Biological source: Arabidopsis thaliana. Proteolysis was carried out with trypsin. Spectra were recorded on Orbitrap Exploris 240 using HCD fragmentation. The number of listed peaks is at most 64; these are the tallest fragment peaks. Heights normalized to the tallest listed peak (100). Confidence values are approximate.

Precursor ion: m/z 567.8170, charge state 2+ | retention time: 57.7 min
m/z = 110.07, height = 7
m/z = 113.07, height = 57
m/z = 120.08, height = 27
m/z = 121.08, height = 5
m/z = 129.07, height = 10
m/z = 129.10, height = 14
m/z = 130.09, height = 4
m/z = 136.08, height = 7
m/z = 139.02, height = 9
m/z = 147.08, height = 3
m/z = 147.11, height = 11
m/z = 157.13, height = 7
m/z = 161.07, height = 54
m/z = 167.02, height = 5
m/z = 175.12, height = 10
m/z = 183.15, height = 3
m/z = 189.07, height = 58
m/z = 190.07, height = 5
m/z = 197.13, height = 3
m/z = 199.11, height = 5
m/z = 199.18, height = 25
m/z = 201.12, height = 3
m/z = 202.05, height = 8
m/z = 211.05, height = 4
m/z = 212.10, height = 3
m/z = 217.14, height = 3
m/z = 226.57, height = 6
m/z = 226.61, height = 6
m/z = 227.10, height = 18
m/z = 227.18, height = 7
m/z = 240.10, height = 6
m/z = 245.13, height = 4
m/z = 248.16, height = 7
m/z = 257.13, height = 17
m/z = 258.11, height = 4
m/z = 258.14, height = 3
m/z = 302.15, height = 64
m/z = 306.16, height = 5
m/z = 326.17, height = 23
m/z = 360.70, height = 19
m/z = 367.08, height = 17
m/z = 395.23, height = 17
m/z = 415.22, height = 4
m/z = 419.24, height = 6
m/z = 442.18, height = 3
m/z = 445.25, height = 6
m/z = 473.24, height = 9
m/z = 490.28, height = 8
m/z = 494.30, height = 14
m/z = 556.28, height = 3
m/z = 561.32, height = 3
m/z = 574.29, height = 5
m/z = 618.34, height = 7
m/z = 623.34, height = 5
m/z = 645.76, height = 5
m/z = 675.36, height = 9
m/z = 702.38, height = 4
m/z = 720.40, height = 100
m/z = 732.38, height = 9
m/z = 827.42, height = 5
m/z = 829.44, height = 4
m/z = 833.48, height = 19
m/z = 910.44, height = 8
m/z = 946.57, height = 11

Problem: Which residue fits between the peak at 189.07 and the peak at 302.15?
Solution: The gap comes to 113.08. The residue that fits is leucine or isoleucine (L/I), residue mass 113.08.

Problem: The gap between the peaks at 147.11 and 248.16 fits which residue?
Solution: Between the peaks lies a gap of 101.05, matching threonine (T), for which the residue mass is 101.05.

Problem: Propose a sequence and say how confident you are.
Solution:
1. GMLLPEVFTK | 0.99

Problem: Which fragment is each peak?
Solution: 120.08 imm. F; 129.10 y1-H2O; 130.09 y1-NH3; 147.11 y1; 161.07 a2; 189.07 b2; 199.11 int. PE-CO; 199.18 int. LL-CO; 217.14 int. ML-CO; 227.10 int. PE; 227.18 int. LL; 245.13 int. ML; 248.16 y2; 302.15 b3; 326.17 int. PEV; 360.70 y6 2+; 395.23 y3; 473.24 int. PEVF; 494.30 y4; 574.29 int. PEVFT; 623.34 y5; 702.38 y6-H2O; 720.40 y6; 833.48 y7; 946.57 y8

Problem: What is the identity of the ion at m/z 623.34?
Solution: The peak at m/z 623.34 is assigned to y5, which represents the last 5 residues (EVFTK), charge 1+.